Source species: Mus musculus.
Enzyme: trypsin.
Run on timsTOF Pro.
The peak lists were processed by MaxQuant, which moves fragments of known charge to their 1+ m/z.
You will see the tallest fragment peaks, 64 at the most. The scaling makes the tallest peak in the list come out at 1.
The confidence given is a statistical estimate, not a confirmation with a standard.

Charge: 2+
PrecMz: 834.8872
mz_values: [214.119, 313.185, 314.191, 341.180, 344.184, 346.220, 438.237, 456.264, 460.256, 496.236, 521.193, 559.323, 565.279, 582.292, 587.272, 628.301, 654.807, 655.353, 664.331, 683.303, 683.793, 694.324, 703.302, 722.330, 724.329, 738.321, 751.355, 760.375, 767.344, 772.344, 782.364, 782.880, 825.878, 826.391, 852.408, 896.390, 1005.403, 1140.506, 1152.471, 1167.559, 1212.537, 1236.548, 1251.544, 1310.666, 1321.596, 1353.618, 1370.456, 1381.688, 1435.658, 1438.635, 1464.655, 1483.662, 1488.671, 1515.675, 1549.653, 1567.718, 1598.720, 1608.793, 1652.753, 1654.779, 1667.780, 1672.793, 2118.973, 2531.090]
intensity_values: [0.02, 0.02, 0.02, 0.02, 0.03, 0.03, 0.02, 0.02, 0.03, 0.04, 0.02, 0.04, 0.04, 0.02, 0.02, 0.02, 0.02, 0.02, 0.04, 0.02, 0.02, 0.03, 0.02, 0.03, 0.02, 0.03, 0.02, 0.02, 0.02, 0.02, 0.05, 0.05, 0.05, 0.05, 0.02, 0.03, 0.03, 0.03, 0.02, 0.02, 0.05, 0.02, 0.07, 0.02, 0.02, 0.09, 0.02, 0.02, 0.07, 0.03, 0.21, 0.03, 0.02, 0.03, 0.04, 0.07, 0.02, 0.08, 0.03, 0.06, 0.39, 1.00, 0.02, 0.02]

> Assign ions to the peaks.
1464.655 -> b13, 825.878 -> precursor-H2O++, 782.364 -> b14++, 496.236 -> y4, 559.323 -> b5, 460.256 -> b4, 1438.635 -> y13-NH3, 214.119 -> b2, 313.185 -> b3, 587.272 -> b11++

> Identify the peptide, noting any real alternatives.
NVVFVDM[Oxidation]GHSAYQVS
Confidence in the match: secure

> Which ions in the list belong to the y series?
y4.

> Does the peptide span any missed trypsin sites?
Zero.

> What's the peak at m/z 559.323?
m/z 559.323 corresponds to b5, i.e. the first 5 residues (NVVFV), charge 1+.